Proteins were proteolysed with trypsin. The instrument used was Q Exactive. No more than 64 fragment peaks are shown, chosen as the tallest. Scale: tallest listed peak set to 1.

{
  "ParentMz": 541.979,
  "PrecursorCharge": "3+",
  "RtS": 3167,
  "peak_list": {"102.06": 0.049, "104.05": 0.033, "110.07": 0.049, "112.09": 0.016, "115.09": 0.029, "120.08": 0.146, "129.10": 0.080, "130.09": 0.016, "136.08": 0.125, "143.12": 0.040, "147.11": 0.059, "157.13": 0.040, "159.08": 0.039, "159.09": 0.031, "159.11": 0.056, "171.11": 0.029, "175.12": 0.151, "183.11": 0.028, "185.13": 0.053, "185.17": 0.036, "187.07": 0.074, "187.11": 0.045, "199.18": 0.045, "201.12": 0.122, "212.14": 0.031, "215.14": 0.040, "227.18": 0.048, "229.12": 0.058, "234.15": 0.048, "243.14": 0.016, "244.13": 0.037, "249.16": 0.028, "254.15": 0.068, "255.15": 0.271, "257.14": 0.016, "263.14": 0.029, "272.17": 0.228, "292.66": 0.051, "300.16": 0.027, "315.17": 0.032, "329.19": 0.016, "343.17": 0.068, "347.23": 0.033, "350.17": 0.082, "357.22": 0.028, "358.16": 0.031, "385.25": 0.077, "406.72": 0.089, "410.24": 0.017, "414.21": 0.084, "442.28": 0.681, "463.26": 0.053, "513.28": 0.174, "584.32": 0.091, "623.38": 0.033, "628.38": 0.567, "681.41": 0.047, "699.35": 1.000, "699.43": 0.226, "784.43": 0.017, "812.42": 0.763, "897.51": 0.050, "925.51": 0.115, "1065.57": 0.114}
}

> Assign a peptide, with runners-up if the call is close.
RADAVADLLASVGIPR
Estimated probability: 99%

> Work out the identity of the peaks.
112.09 (imm. R-NH3), 143.12 (internal AV-CO), 157.13 (internal LA-CO), 159.08 (internal AS), 159.11 (internal SV-CO), 171.11 (internal AV), 175.12 (y(1)), 185.13 (internal LA), 187.07 (internal AD), 187.11 (internal SV), 199.18 (internal LL-CO), 201.12 (internal DL-CO), 227.18 (internal LL), 229.12 (internal DL), 244.13 (internal SVG), 255.15 (y(2)-NH3), 257.14 (b(5)(2+)), 272.17 (y(2)), 292.66 (b(6)(2+)), 300.16 (internal ADL), 315.17 (internal ASVG), 343.17 (b(3)), 350.17 (b(7)(2+)), 357.22 (internal SVGI), 385.25 (y(3)), 406.72 (b(8)(2+)), 414.21 (b(4)), 442.28 (y(4)), 463.26 (b(9)(2+)), 513.28 (b(5)), 584.32 (b(6)), 628.38 (y(6)), 681.41 (y(7)-H2O), 699.35 (b(7)), 784.43 (a(8)), 812.42 (b(8)), 897.51 (a(9)), 925.51 (b(9)), 1065.57 (b(11)-H2O)

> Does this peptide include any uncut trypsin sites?
1 skipped, after R1.